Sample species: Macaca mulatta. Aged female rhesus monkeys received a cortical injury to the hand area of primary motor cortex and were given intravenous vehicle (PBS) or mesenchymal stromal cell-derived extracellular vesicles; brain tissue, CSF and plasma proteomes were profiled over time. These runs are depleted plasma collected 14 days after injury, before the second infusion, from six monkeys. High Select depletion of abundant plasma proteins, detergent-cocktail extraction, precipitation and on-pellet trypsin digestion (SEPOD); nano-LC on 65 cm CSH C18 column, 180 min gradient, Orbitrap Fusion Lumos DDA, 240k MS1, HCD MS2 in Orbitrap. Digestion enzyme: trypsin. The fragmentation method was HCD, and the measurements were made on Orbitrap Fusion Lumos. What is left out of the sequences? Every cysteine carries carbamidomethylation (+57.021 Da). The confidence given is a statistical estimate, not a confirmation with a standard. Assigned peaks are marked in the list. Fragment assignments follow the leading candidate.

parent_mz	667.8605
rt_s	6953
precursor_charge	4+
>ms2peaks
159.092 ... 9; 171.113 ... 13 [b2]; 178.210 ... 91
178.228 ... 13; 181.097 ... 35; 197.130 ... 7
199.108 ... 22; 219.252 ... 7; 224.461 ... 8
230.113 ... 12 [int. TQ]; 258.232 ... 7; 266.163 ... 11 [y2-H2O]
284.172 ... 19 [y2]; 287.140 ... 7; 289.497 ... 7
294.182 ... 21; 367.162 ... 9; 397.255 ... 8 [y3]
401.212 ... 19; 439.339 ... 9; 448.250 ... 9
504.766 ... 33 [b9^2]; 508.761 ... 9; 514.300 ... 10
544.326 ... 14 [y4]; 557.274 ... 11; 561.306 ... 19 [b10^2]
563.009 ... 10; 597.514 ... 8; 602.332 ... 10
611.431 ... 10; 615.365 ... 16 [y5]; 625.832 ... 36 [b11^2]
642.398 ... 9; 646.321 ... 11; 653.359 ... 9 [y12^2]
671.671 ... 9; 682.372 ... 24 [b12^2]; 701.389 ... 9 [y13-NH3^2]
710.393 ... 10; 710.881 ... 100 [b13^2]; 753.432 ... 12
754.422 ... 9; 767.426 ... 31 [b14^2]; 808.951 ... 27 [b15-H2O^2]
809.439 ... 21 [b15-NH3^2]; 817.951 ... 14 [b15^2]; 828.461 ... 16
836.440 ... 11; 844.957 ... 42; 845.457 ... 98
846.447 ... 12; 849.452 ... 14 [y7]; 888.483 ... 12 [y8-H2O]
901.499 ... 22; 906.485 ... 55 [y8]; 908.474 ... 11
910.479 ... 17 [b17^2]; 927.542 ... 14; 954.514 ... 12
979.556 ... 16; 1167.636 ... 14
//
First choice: GLRETLSHNLELGLTQGSFAFIHK (0.99)
Mass error: -0.1 ppm; Matched intensity: 43%; Observed mass: 2667.413 Da; Residues the ladder does not order: G1-L2, R3-N9, S18-F19, H23-K24